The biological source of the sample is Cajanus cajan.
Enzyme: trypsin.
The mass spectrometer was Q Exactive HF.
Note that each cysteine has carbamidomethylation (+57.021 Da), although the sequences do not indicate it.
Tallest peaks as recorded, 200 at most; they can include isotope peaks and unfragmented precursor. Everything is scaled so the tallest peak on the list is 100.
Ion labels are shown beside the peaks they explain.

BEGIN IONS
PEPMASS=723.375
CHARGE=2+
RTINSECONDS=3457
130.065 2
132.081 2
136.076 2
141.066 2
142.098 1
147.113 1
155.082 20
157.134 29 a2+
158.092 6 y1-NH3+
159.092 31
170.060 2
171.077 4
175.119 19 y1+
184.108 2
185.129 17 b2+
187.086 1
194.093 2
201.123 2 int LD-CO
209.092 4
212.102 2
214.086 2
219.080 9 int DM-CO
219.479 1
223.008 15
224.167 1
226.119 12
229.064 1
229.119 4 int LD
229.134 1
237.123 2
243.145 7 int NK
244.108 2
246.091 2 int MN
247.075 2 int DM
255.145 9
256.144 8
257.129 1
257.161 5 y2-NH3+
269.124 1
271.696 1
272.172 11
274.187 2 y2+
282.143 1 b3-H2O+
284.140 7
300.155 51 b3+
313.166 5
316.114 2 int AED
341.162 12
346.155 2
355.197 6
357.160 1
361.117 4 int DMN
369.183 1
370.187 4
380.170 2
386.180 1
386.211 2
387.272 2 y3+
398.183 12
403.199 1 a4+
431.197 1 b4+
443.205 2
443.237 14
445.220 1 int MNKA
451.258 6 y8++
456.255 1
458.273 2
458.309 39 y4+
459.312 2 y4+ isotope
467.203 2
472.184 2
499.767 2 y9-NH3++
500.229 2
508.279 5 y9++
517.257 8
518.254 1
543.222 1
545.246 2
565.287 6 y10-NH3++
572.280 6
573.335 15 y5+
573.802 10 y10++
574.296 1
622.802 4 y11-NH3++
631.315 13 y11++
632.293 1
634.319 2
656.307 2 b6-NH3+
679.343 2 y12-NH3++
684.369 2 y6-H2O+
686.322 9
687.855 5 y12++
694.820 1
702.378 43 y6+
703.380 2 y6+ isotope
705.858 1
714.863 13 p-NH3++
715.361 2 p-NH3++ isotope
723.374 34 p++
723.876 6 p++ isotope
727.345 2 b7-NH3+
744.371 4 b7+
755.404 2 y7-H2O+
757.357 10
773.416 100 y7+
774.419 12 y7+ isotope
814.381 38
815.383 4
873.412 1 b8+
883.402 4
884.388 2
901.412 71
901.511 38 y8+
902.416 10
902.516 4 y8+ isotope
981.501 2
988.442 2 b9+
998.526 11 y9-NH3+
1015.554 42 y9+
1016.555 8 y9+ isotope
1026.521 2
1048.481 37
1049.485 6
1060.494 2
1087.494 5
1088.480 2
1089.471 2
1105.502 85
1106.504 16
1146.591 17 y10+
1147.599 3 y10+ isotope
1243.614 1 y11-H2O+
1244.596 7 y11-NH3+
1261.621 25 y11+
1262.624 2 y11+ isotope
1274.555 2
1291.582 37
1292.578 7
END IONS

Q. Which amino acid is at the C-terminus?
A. R = arginine.

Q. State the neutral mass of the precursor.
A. The neutral mass is 1444.735 Da, from (m/z − 1.00728) × 2.

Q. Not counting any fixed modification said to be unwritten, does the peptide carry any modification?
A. No, none.

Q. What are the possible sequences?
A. ALDMNKAEDAIVR
Confidence in the match: 99%
Probably mixed in: GPWGFSGANEGNPR, 2+, precursor 723.33. Ions: 155.082 [b2+], 272.172 [y2+], 341.162 [b3+], 398.183 [b4+], 443.237 [y4+], 572.280 [y5+], 686.322 [y6+], 757.357 [y7+], 814.381 [y8+], 901.412 [y9+], 1048.481 [y10+], 1105.502 [y11+], 1291.582 [y12+]